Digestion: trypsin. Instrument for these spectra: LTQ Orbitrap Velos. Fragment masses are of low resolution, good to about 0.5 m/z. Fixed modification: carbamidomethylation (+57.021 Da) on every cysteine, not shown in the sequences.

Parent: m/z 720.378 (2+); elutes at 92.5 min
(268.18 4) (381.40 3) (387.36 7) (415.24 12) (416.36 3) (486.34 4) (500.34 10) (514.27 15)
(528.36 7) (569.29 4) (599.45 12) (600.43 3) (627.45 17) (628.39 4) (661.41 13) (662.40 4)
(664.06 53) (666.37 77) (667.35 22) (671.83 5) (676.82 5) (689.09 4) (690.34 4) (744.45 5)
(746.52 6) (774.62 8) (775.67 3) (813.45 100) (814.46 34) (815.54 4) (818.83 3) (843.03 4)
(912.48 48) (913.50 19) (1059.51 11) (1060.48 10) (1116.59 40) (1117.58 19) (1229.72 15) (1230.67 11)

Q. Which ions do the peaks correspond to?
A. 569.29 (y4) | 666.37 (y5 +P) | 813.45 (y6 +F) | 912.48 (y7 +V) | 1059.51 (y8 +F) | 1116.59 (y9 +G) | 1229.72 (y10 +L) | 664.06 (y11^2 +P) | 381.40 (b4) | 528.36 (b5 +F) | 627.45 (b6 +V) | 774.62 (b7 +F) | 500.34 (a5) | 599.45 (a6) | 746.52 (a7) | 628.39 (b6 isotope) | 667.35 (y5 isotope) | 775.67 (b7 isotope) | 814.46 (y6 isotope) | 913.50 (y7 isotope) | 1117.58 (y9 isotope) | 1230.67 (y10 isotope)

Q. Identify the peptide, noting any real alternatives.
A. LPLGFVFPFSCR
Conf.: near certain, 99%
Close rivals: none